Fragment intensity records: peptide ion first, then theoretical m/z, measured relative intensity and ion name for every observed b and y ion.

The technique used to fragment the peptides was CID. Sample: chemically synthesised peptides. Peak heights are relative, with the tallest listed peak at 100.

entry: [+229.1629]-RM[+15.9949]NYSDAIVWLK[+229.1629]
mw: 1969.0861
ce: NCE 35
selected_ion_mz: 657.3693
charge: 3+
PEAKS
[338.223, 3%] "y3^2"
[376.276, 52%] "y1"
[386.271, 1%] "b1"
[387.757, 3%] "y4^2"
[405.710, 2%] "b4^2"
[449.226, 2%] "b5^2"
[489.360, 65%] "y2"
[506.740, 64%] "b6^2"
[533.307, 3%] "b2"
[542.258, 38%] "b7^2"
[580.847, 2%] "y8^2"
[598.800, 100%] "b8^2"
[647.350, 2%] "b3"
[675.439, 83%] "y3"
[719.401, 8%] "y10^2"
[741.374, 52%] "b10^2"
[774.508, 38%] "y4"
[797.916, 48%] "b11^2"
[887.592, 5%] "y5"
[958.629, 25%] "y6"
[1012.472, 2%] "b6"
[1083.509, 4%] "b7"
[1160.688, 1%] "y8"
[1196.593, 7%] "b8"
[1295.661, 7%] "b9"

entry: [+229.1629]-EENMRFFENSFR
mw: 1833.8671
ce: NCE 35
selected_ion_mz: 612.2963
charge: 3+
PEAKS
[175.119, 6%] "y1"
[322.187, 6%] "y2"
[359.213, 16%] "b1"
[400.190, 16%] "y6^2"
[409.219, 8%] "y3"
[445.224, 37%] "b5^2"
[473.725, 6%] "y7^2"
[488.255, 39%] "b2"
[518.758, 20%] "b6^2"
[523.262, 55%] "y4"
[551.775, 8%] "y8^2"
[592.292, 39%] "b7^2"
[602.298, 63%] "b3"
[617.295, 2%] "y9^2"
[652.305, 29%] "y5"
[656.813, 86%] "b8^2"
[674.317, 65%] "y10^2"
[713.835, 55%] "b9^2"
[733.339, 24%] "b4"
[738.838, 53%] "y11^2"
[757.351, 100%] "b10^2"
[799.373, 43%] "y6"
[830.885, 59%] "b11^2"
[946.442, 47%] "y7"

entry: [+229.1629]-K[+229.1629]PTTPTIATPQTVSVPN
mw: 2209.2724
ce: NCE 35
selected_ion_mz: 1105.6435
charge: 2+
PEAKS
[587.428, 16%] "b1"
[634.903, 8%] "b8^2"
[685.426, 40%] "b9^2"
[797.982, 24%] "b11^2"
[841.441, 8%] "y8"
[848.506, 44%] "b12^2"
[886.576, 12%] "b4"
[898.040, 76%] "b13^2"
[941.556, 60%] "b14^2"
[983.629, 12%] "b5"
[991.090, 56%] "b15^2"
[1197.761, 20%] "b7"
[1268.798, 24%] "b8"
[1369.846, 100%] "b9"
[1981.173, 4%] "b15"

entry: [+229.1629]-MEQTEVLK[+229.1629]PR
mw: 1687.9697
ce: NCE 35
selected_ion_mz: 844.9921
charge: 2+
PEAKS
[272.172, 17%] "y2"
[361.211, 35%] "b1"
[421.295, 3%] "y5^2"
[490.253, 69%] "b2"
[536.340, 2%] "y7^2"
[600.369, 16%] "y8^2"
[618.312, 45%] "b3"
[629.430, 37%] "y3"
[664.890, 9%] "y9^2"
[709.410, 100%] "b8^2"
[719.360, 28%] "b4"
[742.514, 41%] "y4"
[757.936, 26%] "b9^2"
[848.402, 32%] "b5"
[947.471, 50%] "b6"
[970.625, 35%] "y6"
[1060.555, 40%] "b7"
[1071.672, 51%] "y7"
[1199.731, 52%] "y8"
[1328.774, 51%] "y9"
[1417.812, 34%] "b8"
[1514.865, 15%] "b9"

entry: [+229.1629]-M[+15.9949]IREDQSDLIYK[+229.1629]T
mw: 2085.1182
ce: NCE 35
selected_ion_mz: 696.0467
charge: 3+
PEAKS
[445.734, 33%] "b5^2"
[477.323, 13%] "y2"
[610.793, 100%] "b8^2"
[640.387, 47%] "y3"
[656.353, 53%] "y9^2"
[667.335, 20%] "b9^2"
[723.877, 13%] "b10^2"
[753.471, 13%] "y4"
[866.555, 60%] "y5"
[1196.672, 27%] "y8"

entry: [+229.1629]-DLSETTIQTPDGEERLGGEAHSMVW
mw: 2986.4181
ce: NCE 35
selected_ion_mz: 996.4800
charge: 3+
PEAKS
[345.197, 10%] "b1"
[430.192, 10%] "y7^2"
[458.281, 3%] "b2"
[545.313, 3%] "b3"
[659.297, 10%] "y5"
[674.356, 13%] "b4"
[686.327, 6%] "y12^2"
[730.334, 10%] "y6"
[775.404, 13%] "b5"
[779.359, 35%] "y14^2"
[836.873, 29%] "y15^2"
[859.377, 16%] "y7"
[876.451, 39%] "b6"
[885.399, 19%] "y16^2"
[916.398, 6%] "y8"
[935.923, 16%] "y17^2"
[951.468, 26%] "b15^2"
[973.420, 10%] "y9"
[1008.010, 6%] "b16^2"
[1036.521, 13%] "b17^2"
[1056.494, 3%] "y19^2"
[1065.032, 10%] "b18^2"
[1086.504, 3%] "y10"
[1117.594, 26%] "b8"
[1129.553, 90%] "b19^2"
[1157.542, 3%] "y21^2"
[1165.072, 100%] "b20^2"
[1218.641, 26%] "b9"
[1233.601, 42%] "b21^2"
[1242.605, 3%] "y11"
[1277.117, 10%] "b22^2"
[1322.121, 3%] "y24^2"
[1342.637, 6%] "b23^2"
[1430.721, 48%] "b11"
[1557.711, 3%] "y14"
[1616.785, 3%] "b13"
[1745.828, 3%] "b14"
[1769.791, 13%] "y16"
[1870.839, 3%] "y17"

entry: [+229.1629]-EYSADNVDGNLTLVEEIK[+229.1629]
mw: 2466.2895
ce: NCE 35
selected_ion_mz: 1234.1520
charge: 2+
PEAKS
[359.213, 4%] "b1"
[376.276, 11%] "y1"
[489.360, 12%] "y2"
[522.276, 10%] "b2"
[609.308, 10%] "b3"
[618.402, 18%] "y3"
[680.345, 10%] "b4"
[730.414, 3%] "y11^2"
[747.445, 26%] "y4"
[795.372, 74%] "b5"
[846.513, 21%] "y5"
[909.415, 21%] "b6"
[959.597, 17%] "y6"
[1008.484, 21%] "b7"
[1060.645, 20%] "y7"
[1123.510, 100%] "b8"
[1173.729, 9%] "y8"
[1180.532, 4%] "b9"
[1287.772, 4%] "y9"
[1294.575, 8%] "b10"
[1344.794, 83%] "y10"
[1407.659, 11%] "b11"
[1459.821, 19%] "y11"
[1508.707, 7%] "b12"
[1558.889, 6%] "y12"
[1621.791, 7%] "b13"
[1672.932, 31%] "y13"
[1720.859, 12%] "b14"
[1787.959, 3%] "y14"
[1849.902, 5%] "b15"
[1858.996, 2%] "y15"
[1946.028, 4%] "y16"
[1978.944, 6%] "b16"

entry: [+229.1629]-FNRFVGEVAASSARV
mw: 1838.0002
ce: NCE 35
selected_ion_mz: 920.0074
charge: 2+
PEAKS
[345.224, 2%] "y3"
[377.239, 3%] "b1"
[432.257, 2%] "y4"
[491.282, 4%] "b2"
[519.289, 3%] "y5"
[540.295, 6%] "b7^2"
[589.830, 4%] "b8^2"
[590.326, 4%] "y6"
[625.348, 6%] "b9^2"
[647.383, 8%] "b3"
[661.363, 12%] "y7"
[674.870, 3%] "y13^2"
[704.383, 8%] "b11^2"
[731.892, 9%] "y14^2"
[747.899, 7%] "b12^2"
[760.431, 21%] "y8"
[783.417, 9%] "b13^2"
[794.451, 3%] "b4"
[861.468, 100%] "b14^2"
[889.474, 22%] "y9"
[893.519, 6%] "b5"
[946.495, 9%] "y10"
[950.541, 4%] "b6"
[1045.564, 7%] "y11"
[1079.583, 23%] "b7"
[1178.652, 4%] "b8"
[1192.632, 14%] "y12"
[1249.689, 5%] "b9"
[1320.726, 6%] "b10"
[1407.758, 2%] "b11"
[1494.790, 2%] "b12"
[1565.827, 4%] "b13"

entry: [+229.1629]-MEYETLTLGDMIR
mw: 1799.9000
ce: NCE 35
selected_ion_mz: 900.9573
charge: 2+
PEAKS
[288.203, 5%] "y2"
[361.211, 29%] "b1"
[419.243, 81%] "y3"
[490.253, 62%] "b2"
[510.281, 2%] "y9^2"
[534.270, 10%] "y4"
[574.803, 5%] "y10^2"
[591.292, 19%] "y5"
[653.317, 36%] "b3"
[656.334, 10%] "y11^2"
[704.376, 19%] "y6"
[720.856, 36%] "y12^2"
[782.359, 83%] "b4"
[805.424, 55%] "y7"
[883.407, 100%] "b5"
[918.508, 21%] "y8"
[996.491, 52%] "b6"
[1019.555, 62%] "y9"
[1097.539, 45%] "b7"
[1148.598, 38%] "y10"
[1210.623, 17%] "b8"
[1267.644, 12%] "b9"
[1311.661, 64%] "y11"
[1382.671, 86%] "b10"
[1440.704, 33%] "y12"
[1513.712, 24%] "b11"
[1626.796, 36%] "b12"

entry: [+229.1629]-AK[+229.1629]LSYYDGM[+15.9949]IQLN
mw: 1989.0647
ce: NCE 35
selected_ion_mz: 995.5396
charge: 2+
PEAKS
[487.287, 1%] "y4"
[592.858, 2%] "b6^2"
[650.371, 47%] "b7^2"
[658.465, 5%] "b2"
[678.882, 4%] "b8^2"
[691.344, 3%] "y6"
[752.400, 25%] "b9^2"
[771.549, 5%] "b3"
[806.371, 1%] "y7"
[808.942, 29%] "b10^2"
[858.581, 8%] "b4"
[872.971, 100%] "b11^2"
[929.513, 83%] "b12^2"
[969.435, 2%] "y8"
[1021.645, 5%] "b5"
[1184.708, 7%] "b6"
[1299.735, 33%] "b7"
[1356.756, 2%] "b8"
[1503.792, 3%] "b9"
[1616.876, 5%] "b10"

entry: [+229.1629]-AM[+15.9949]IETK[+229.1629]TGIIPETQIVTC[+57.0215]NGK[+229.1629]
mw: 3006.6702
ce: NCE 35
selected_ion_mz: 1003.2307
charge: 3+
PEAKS
[376.276, 5%] "y1"
[433.297, 3%] "y2"
[547.340, 7%] "y3"
[625.365, 5%] "b7^2"
[653.876, 12%] "b8^2"
[690.369, 3%] "b4"
[707.371, 14%] "y4"
[710.418, 41%] "b9^2"
[738.390, 14%] "y11^2"
[766.960, 100%] "b10^2"
[791.417, 3%] "b5"
[794.932, 7%] "y12^2"
[808.418, 31%] "y5"
[815.486, 9%] "b11^2"
[880.007, 14%] "b12^2"
[907.487, 24%] "y6"
[930.531, 5%] "b13^2"
[1020.571, 12%] "y7"
[1051.103, 22%] "b15^2"
[1100.637, 21%] "b16^2"
[1109.137, 2%] "y16^2"
[1148.675, 5%] "b6"
[1151.161, 10%] "b17^2"
[1159.661, 7%] "y17^2"
[1224.183, 2%] "y18^2"
[1231.176, 5%] "b18^2"
[1249.723, 7%] "b7"
[1280.725, 3%] "y19^2"
[1288.197, 7%] "b19^2"
[1306.744, 2%] "b8"
[1316.708, 3%] "b20^2"
[1354.242, 3%] "y20^2"
[1378.720, 3%] "y10"
[1419.828, 5%] "b9"
[1475.773, 67%] "y11"
[1532.912, 14%] "b10"
[1588.857, 7%] "y12"
[1759.008, 2%] "b12"

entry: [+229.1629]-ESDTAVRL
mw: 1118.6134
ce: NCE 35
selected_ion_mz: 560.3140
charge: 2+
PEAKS
[229.658, 2%] "y4^2"
[288.203, 3%] "y2"
[359.213, 11%] "b1"
[387.271, 4%] "y3"
[446.245, 52%] "b2"
[458.309, 84%] "y4"
[494.767, 85%] "b7^2"
[662.319, 100%] "b4"
[674.383, 4%] "y6"
[733.357, 37%] "b5"
[761.415, 12%] "y7"
[832.425, 33%] "b6"
[988.526, 1%] "b7"

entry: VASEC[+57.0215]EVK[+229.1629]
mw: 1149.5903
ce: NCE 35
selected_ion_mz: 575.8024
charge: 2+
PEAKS
[258.145, 2%] "b3"
[376.276, 100%] "y1"
[382.712, 12%] "y4^2"
[387.187, 8%] "b4"
[447.234, 6%] "y5^2"
[475.344, 25%] "y2"
[490.750, 24%] "y6^2"
[526.268, 11%] "y7^2"
[547.218, 14%] "b5"
[604.387, 19%] "y3"
[676.261, 9%] "b6"
[764.417, 21%] "y4"
[775.329, 15%] "b7"
[893.460, 3%] "y5"
[980.492, 6%] "y6"